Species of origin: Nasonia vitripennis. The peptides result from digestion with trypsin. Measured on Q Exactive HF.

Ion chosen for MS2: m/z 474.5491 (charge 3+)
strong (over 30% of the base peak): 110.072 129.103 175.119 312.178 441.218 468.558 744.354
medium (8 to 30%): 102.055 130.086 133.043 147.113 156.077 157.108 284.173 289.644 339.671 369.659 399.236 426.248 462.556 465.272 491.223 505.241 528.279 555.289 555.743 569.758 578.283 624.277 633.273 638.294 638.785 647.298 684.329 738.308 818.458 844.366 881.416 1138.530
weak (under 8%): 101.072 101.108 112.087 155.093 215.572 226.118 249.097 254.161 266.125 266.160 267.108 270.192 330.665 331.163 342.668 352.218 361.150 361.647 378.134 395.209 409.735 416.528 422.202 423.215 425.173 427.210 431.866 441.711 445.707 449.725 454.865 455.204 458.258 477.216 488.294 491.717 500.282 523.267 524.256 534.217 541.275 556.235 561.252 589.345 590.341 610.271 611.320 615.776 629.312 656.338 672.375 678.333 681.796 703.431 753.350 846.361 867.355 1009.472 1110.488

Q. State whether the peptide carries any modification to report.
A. Yes. The peptide carries the following: carbamidomethylation on C7.

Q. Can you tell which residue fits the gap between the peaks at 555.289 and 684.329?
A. Peak-to-peak difference 129.040; matches glutamate (E), residue mass 129.043.

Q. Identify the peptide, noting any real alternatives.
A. RPTAEEC[+57.0215]HEHR
Match probability: 0.99
Not ruled out: none

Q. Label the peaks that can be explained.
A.
| m/z | ion |
|---|---|
| 102.055 | immonium E |
| 110.072 | immonium H |
| 112.087 | immonium R-NH3 |
| 133.043 | immonium C(cam) |
| 157.108 | y(1)-H2O |
| 175.119 | y(1) |
| 249.097 | internal HE-H2O |
| 254.161 | b(2) |
| 267.108 | internal HE |
| 289.644 | y(4)^2+ |
| 312.178 | y(2) |
| 342.668 | b(6)^2+ |
| 361.150 | y(5)-NH3^2+ |
| 369.659 | y(5)^2+ |
| 423.215 | y(3)-H2O |
| 425.173 | y(6)-H2O^2+ |
| 426.248 | b(4) |
| 441.218 | y(3) |
| 491.223 | b(8)^2+ |
| 534.217 | y(8)^2+ |
| 555.289 | b(5) |
| 555.743 | b(9)^2+ |
| 561.252 | y(4)-NH3 |
| 578.283 | y(4) |
| 624.277 | b(10)^2+ |
| 633.273 | y(10)^2+ |
| 656.338 | a(6) |
| 684.329 | b(6) |
| 738.308 | y(5) |
| 844.366 | b(7) |
| 867.355 | y(6) |
Further peaks fit a co-eluting peptide: RIEETDHQEHK [z=3] - y(1) 147.113, b(2) 270.192, y(2) 284.173, b(3) 399.236, b(4) 528.279, y(4) 541.275, y(5) 678.333, b(6) 744.354, b(7) 881.416, b(8) 1009.472